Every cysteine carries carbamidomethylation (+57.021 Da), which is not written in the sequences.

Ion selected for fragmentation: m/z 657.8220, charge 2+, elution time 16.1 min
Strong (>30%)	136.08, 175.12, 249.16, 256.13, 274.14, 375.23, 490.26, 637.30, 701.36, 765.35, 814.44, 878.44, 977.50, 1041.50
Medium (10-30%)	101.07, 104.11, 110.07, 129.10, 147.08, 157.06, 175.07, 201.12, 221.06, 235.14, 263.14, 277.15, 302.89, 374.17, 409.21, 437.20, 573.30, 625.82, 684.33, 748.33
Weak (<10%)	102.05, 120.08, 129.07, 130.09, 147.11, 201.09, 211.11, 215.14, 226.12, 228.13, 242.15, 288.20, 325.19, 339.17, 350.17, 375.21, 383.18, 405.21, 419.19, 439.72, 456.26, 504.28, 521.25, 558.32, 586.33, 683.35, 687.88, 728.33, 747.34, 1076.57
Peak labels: 101.07 = Imm-Q | 136.08 = Imm-Y | 147.08 = a2+ | 157.06 = b2-H2O+ | 175.07 = b2+ | 175.12 = y1+ | 201.12 = internal SL | 235.14 = internal VY-CO | 242.15 = internal LQ | 249.16 = internal YL-CO | 256.13 = b3-H2O+ | 263.14 = internal VY | 274.14 = b3+ | 277.15 = internal YL | 288.20 = y2+ | 350.17 = internal SVY | 374.17 = y6-H2O++ | 375.23 = y3+ | 383.18 = y6++ | 405.21 = internal YLQ | 409.21 = a4+ | 419.19 = b4-H2O+ | 437.20 = b4+ | 439.72 = y7++ | 490.26 = y4+ | 504.28 = internal VYLQ | 521.25 = y8++ | 573.30 = y5-CH4SO+ | 625.82 = parent-CH4SO++ | 637.30 = y5+ | 701.36 = y6-CH4SO+ | 747.34 = y6-H2O+ | 748.33 = y6-NH3+ | 765.35 = y6+ | 814.44 = y7-CH4SO+ | 878.44 = y7+ | 977.50 = y8-CH4SO+ | 1041.50 = y8+ | 1076.57 = y9-CH4SO+
Proposed peptides:
- SSVYLQM(ox)N(deam)SLR (prob. 99%)
Elemental formula: C55H91N15O20S | Calculated mass: 1313.6286 Da | Matched intensity: 83% | Bonds covered: 9 of 10 | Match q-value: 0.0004 | Neutral mass: 1313.629 Da | Order taken from the database: none

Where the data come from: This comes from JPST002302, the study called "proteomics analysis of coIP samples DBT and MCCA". The sample was prepared from Mus musculus. Sample details: genotype: wild type; treatment: IgG control pull-down. Digested with trypsin. Acquisition: HCD on Q Exactive.